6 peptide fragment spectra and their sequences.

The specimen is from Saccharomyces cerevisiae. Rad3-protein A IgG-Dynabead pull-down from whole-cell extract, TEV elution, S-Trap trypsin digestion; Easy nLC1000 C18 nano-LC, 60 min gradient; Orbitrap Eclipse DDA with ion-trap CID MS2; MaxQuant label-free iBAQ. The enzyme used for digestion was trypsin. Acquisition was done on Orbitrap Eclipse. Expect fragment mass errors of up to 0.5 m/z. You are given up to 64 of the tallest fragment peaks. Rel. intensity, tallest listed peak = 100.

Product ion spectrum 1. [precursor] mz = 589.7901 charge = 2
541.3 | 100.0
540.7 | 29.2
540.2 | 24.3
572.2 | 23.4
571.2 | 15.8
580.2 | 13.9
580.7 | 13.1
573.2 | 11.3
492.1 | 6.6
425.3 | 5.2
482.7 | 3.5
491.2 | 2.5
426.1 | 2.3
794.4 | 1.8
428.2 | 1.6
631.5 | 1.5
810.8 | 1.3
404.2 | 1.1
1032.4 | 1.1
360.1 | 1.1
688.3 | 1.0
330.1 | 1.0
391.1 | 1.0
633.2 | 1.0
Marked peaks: y(3) 404.2, y(7)++ 425.3, y(8)++ 482.7, b(9) 1032.4, parent-H2O++ 580.7
Proposed peptide: DVDM(ox)GKLQEK
Assignment confidence: very likely
Mods: oxidation on M4; Error: +0.6 ppm; Taxon: Saccharomyces cerevisiae; Measured neutral mass: 1177.566 Da; Residues whose order the peaks leave open: D1-V2, M4-L7, Q8-E9

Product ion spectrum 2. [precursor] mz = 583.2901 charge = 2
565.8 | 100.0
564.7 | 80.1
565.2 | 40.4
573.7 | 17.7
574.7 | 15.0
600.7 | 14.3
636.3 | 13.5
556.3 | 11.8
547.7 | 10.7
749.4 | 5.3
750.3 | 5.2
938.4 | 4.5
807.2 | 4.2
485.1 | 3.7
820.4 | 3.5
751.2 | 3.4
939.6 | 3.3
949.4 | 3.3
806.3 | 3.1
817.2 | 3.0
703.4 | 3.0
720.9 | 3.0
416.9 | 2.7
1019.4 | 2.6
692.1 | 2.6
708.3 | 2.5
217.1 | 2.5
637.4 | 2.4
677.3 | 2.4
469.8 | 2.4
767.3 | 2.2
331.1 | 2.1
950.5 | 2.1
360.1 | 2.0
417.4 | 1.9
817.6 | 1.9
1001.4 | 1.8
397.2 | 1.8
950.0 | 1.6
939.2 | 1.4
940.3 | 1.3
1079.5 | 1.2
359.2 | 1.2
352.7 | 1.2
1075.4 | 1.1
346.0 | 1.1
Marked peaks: y(3) 360.1, y(5) 636.3, y(6) 749.4, y(7) 820.4, y(8) 949.4, b(2) 217.1, b(3) 346.0, b(6) 677.3, b(7) 806.3, b(9) 1019.4, b(9)-H2O 1001.4, y(5) M+1 637.4
Proposed peptide: TDEALFENVK
Assignment confidence: very likely
Mods: none; Error: -0.5 ppm; Taxon: Saccharomyces cerevisiae; Measured neutral mass: 1164.566 Da; Residues whose order the peaks leave open: T1-D2, N8-V9

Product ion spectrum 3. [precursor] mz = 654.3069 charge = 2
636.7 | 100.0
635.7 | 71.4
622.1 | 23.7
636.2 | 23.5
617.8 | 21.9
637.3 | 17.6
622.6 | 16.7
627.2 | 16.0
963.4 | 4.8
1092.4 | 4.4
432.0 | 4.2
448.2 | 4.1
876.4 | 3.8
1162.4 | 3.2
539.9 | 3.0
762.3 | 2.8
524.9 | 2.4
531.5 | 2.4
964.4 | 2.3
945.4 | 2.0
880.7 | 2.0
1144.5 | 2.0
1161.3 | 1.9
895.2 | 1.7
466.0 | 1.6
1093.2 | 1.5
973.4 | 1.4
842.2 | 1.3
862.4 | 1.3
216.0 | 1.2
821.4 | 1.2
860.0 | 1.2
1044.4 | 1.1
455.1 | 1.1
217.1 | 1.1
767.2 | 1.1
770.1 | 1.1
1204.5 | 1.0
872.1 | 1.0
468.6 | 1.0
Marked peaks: y(4) 448.2, y(7) 762.3, y(8) 876.4, y(9) 963.4, y(10) 1092.4, b(2) 216.0, b(4) 432.0, y(9)-H2O 945.4, b(6)-H2O 627.2, b(11)-NH3 1144.5, y(9) M+1 964.4, y(10) M+1 1093.2
Proposed peptide: NTESNVSQEATK
Assignment confidence: very likely
Mods: none; Error: -0.6 ppm; Taxon: Saccharomyces cerevisiae; Measured neutral mass: 1306.599 Da; Residues whose order the peaks leave open: N1-T2, V6-Q8, E9-K12

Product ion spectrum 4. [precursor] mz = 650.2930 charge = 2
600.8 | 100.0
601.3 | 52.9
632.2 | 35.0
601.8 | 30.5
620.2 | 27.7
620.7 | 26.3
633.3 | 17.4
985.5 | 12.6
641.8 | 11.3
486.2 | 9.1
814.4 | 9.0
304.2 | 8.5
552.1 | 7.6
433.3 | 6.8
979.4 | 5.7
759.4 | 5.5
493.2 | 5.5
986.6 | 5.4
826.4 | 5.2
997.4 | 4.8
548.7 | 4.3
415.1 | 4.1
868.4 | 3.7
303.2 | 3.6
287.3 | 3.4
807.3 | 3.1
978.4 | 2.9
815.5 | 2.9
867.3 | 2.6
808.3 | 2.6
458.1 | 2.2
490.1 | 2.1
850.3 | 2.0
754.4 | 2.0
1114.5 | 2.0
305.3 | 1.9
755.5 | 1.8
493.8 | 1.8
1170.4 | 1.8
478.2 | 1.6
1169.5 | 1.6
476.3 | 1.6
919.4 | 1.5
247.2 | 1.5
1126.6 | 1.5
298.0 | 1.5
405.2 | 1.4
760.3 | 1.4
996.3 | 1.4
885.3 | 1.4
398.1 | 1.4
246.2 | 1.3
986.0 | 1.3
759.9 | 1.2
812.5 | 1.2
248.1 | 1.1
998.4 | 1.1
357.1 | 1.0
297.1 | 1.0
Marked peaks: y(2) 303.2, y(6) 759.4, y(8) 985.5, y(8)++ 493.2, b(9) 997.4, b(6)-H2O 620.2, b(9)-H2O 979.4, a(3) 287.3, b(9) M+1 998.4
Proposed peptide: GQEPEPEDDKR
Assignment confidence: very likely
Mods: none; Error: -1.9 ppm; Taxon: Saccharomyces cerevisiae; Measured neutral mass: 1298.571 Da; Residues whose order the peaks leave open: G1-E3, P4-E5, P6-D9, K10-R11

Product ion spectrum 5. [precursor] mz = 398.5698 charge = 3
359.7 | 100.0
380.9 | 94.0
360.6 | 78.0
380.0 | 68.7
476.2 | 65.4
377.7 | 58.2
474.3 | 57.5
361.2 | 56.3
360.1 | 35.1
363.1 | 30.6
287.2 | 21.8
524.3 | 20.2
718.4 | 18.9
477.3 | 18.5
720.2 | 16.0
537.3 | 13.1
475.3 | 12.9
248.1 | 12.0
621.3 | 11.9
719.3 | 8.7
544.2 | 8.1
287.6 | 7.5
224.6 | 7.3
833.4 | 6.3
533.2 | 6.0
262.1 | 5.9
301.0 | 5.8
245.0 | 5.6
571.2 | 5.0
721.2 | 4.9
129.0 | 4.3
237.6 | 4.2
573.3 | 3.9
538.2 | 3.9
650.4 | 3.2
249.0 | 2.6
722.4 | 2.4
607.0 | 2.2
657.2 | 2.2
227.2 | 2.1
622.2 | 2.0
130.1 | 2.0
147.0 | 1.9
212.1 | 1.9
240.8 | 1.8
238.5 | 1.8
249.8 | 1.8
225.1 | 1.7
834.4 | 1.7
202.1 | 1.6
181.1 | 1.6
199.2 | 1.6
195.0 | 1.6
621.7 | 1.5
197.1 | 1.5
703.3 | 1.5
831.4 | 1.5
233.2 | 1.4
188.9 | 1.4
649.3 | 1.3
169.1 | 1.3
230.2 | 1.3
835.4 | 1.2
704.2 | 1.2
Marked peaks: y(2) 248.1, y(3) 361.2, y(4) 474.3, y(4)++ 237.6, y(5) 621.3, y(6) 718.4, y(6)++ 359.7, y(7) 831.4, y(9)++ 533.2, b(3) 363.1, b(4) 476.2, b(5) 573.3, b(5)++ 287.2, b(6) 720.2, b(7) 833.4, y(1)-H2O 129.0, b(9)++ or y(9)-H2O++ 524.3, y(4) M+1 475.3, b(4) M+1 477.3, y(6) M+1 719.3, b(6) M+1 721.2, b(7) M+1 834.4
Proposed peptide: KSFLPM(ox)IITK
Assignment confidence: near certain
Mods: oxidation on M6; Error: -1.2 ppm; Taxon: Saccharomyces cerevisiae; Measured neutral mass: 1192.688 Da; Residues whose order the peaks leave open: S2-F3, T9-K10

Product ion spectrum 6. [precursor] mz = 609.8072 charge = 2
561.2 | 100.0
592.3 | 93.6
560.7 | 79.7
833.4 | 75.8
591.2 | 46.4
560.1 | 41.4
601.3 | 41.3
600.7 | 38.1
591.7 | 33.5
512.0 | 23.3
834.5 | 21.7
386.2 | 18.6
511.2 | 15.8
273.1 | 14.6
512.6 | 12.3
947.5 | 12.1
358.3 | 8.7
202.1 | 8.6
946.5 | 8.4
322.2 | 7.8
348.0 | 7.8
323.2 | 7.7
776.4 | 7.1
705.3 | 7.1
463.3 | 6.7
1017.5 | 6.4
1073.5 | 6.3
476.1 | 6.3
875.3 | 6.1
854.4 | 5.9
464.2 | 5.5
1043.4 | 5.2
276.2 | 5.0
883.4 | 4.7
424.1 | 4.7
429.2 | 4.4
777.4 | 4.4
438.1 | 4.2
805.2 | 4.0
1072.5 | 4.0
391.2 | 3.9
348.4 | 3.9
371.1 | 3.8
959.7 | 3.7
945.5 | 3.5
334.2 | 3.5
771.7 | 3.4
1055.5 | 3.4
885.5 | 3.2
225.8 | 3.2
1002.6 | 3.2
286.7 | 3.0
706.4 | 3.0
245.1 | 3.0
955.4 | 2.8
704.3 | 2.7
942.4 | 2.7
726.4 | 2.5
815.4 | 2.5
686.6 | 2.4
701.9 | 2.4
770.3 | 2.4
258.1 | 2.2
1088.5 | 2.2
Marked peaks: y(4) 476.1, y(6) 705.3, y(7) 776.4, y(8) 833.4, y(9) 946.5, y(10) 1017.5, b(2) 202.1, b(3) 273.1, b(4) 386.2, b(11) 1072.5, y(8)-H2O 815.4, b(9)-NH3 854.4, b(11)-NH3 1055.5, a(3) 245.1, a(4) 358.3, parent-H2O++ 600.7, y(6) M+1 706.4, y(7) M+1 777.4, y(8) M+1 834.5
Proposed peptide: SNAIGAQTQSNK
Assignment confidence: near certain
Mods: none; Error: -0.1 ppm; Taxon: Saccharomyces cerevisiae; Measured neutral mass: 1217.600 Da; Residues whose order the peaks leave open: S1-N2, Q7-T8, Q9-N11